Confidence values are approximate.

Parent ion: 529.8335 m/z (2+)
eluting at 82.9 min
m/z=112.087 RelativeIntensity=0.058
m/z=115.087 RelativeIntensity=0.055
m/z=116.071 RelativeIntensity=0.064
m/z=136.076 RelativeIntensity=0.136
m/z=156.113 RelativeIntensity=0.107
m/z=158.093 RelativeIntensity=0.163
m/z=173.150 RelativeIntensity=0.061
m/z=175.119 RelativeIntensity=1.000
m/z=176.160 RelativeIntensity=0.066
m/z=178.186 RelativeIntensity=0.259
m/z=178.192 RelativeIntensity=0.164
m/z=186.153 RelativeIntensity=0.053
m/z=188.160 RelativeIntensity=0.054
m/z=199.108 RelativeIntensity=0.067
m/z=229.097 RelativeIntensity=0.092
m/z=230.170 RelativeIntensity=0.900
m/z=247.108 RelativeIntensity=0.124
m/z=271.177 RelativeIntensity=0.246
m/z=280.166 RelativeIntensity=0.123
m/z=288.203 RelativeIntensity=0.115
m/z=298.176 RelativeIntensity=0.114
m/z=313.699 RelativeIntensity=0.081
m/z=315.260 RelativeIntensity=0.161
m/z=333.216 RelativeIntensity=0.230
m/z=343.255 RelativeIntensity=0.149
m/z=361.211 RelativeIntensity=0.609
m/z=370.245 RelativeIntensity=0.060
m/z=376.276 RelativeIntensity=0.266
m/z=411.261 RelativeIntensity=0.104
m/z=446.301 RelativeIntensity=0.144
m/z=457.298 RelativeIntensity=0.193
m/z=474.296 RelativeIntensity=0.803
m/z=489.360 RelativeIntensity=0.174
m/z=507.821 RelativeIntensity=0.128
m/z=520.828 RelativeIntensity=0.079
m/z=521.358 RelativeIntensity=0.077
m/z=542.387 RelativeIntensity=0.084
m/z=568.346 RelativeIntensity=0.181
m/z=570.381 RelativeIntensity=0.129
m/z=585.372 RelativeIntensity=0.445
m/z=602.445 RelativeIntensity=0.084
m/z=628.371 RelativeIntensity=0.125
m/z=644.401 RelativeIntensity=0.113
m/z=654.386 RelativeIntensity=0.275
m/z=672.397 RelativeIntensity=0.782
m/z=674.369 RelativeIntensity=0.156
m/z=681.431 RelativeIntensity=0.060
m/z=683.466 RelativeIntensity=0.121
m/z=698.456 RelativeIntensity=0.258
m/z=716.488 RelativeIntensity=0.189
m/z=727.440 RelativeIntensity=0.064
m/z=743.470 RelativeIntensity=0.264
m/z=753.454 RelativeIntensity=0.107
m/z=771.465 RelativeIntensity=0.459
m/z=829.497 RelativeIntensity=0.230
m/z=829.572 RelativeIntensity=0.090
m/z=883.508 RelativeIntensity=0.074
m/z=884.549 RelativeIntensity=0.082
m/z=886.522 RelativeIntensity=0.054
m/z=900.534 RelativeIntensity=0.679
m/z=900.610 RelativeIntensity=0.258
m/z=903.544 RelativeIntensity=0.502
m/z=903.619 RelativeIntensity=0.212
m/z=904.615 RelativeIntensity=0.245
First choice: (+229.16)-MLPTVLR
Probability correct: 95%
Modifications: a TMT 6/10/11-plex tag on the N-terminus | Precursor error: +0.3 ppm | Explained intensity: 58% | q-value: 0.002 | Protein: Serine/threonine-protein phosphatase 2A 65 kDa regulatory subunit A alpha isoform (PPP2R1A, P30153) | Species: Homo sapiens | Neutral mass: 1057.652 Da | Cleavage: one end was not made by the enzyme
Identified fragments: y1 (175.12); cleaved tag (230.17); b2 (474.30); b4 (672.40); b1 (361.21); b5 (771.47); y5 (585.37); b4-H2O (654.39); a5 (743.47); y6 (698.46); y2-NH3 (271.18); a1 (333.22); y5-NH3 (568.35); y1-NH3 (158.09); a2 (446.30); int. PTV-H2O (280.17); y2 (288.20); int. PTV (298.18); a4 (644.40); b5-H2O (753.45); int. LPTV (411.26); b6 (884.55); precursor-H2O^2 (520.83); int. PT (199.11); y3-NH3 (370.25); y6-NH3 (681.43); imm R-NH3 (112.09)

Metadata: This one is from Homo sapiens. Enzyme: trypsin. Spectra were acquired by HCD fragmentation; the instrument was Q Exactive.